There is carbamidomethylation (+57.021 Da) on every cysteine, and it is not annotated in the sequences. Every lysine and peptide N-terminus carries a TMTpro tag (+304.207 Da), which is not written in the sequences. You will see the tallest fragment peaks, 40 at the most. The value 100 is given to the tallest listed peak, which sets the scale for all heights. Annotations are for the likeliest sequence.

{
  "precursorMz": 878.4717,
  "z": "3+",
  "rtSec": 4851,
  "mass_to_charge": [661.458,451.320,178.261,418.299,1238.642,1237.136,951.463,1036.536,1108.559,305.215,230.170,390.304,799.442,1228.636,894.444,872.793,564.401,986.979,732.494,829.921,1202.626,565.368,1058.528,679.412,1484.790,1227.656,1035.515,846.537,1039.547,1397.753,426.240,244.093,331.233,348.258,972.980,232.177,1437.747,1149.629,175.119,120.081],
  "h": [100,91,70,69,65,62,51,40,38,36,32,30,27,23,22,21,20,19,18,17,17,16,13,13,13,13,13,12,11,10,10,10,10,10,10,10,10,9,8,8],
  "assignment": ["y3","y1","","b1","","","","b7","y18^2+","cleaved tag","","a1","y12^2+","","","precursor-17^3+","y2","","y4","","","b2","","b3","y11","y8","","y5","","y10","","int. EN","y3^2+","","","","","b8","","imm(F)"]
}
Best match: IFNNGADLSGITEENAPLK with a sodium ion in place of a proton (+21.982 Da) (unlocalised)
Probability correct: 0.90
Measured neutral mass: 2632.393 Da

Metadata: The sample is from Mus musculus. The sample: material: heart. The protease here was trypsin. Instrument and fragmentation method: Orbitrap Fusion Lumos, HCD.